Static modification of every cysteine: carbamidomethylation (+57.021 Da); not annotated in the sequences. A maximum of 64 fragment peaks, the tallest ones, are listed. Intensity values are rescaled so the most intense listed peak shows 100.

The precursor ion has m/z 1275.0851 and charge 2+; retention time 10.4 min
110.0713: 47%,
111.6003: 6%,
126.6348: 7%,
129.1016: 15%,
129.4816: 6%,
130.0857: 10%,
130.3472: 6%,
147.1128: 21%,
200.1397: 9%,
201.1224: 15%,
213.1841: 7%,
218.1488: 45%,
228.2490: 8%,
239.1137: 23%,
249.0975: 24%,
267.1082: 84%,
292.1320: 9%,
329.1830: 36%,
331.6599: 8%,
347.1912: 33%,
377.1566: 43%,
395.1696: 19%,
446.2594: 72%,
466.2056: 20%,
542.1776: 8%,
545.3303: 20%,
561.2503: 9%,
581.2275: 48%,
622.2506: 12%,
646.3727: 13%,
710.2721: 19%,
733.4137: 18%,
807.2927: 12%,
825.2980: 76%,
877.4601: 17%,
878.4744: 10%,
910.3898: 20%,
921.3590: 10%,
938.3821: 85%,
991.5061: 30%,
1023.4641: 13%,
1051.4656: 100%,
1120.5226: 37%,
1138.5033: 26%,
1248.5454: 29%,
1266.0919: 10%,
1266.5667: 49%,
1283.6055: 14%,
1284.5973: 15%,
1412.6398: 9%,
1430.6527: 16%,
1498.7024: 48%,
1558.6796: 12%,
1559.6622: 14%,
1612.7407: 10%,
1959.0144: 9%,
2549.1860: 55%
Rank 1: HEQADEDLLSQYENGSSTVVEAK
Est. probability: 99%
Calculated monoisotopic mass: 2548.1565 Da; Error: -0.3 ppm; Intensity explained: 81%; Order not fixed by the main ion series: H1-E2, Y12-E13, G15-S16
Labelled peaks: 110.0713 [imm. H], 129.1016 [y1-H2O], 130.0857 [y1-NH3], 147.1128 [y1], 200.1397 [y2-H2O], 201.1224 [y2-NH3], 218.1488 [y2], 239.1137 [a2], 249.0975 [b2-H2O], 267.1082 [b2], 329.1830 [y3-H2O], 347.1912 [y3], 377.1566 [b3-H2O], 395.1696 [b3], 446.2594 [y4], 466.2056 [b4], 545.3303 [y5], 581.2275 [b5], 646.3727 [y6], 710.2721 [b6], 733.4137 [y7], 807.2927 [b7-H2O], 825.2980 [b7], 877.4601 [y9], 910.3898 [a8], 921.3590 [b8-NH3], 938.3821 [b8], 991.5061 [y10], 1051.4656 [b9], 1138.5033 [b10], 1248.5454 [b11-H2O], 1266.0919 [precursor-H2O++], 1266.5667 [b11], 1283.6055 [y12], 1498.7024 [y14], 1558.6796 [b13]

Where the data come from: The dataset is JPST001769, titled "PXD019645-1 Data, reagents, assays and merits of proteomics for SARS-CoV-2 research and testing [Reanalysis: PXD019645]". Enzyme used for proteolysis: trypsin. MS/MS acquired on Orbitrap Fusion Lumos.